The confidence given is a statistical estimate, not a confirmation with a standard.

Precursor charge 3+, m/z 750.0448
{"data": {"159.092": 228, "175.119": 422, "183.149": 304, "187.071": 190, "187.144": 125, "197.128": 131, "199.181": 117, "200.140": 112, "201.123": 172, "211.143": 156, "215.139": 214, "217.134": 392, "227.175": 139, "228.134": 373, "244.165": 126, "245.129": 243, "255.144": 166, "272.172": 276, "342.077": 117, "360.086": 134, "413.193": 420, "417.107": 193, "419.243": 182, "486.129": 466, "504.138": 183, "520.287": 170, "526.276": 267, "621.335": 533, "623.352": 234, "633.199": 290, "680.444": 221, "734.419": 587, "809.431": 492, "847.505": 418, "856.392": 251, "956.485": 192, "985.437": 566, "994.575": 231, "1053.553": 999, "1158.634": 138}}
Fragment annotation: 159.092 W immonium, 175.119 y1, 413.193 b3, 526.276 b4, 623.352 y5, 809.431 y6, 856.392 b7, 985.437 b8, 1053.553 y8
Candidate peptides:
1. [Carbamidomethyl]-AFHITNDEPIPFWTFLSR [65%]
2. AFH[Carbamidomethyl]ITNDEPIPFWTFLSR [10%]
3. something else [25%]
The peaks do not settle the modification site.
Precursor neutral mass: 2247.113 Da

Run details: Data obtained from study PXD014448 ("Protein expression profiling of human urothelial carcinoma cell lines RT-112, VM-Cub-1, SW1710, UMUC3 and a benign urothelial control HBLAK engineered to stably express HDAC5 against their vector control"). The biological material was derived from Homo sapiens. Sample conditions: strain: UM-UC-3; material: cultured cells; genotype: HDAC5 overexpression (lentiviral); health: urothelial carcinoma; medium: DMEM GlutaMAX with 10% fetal calf serum. Protease for the digest: trypsin. Instrument = Q Exactive; fragmentation = HCD.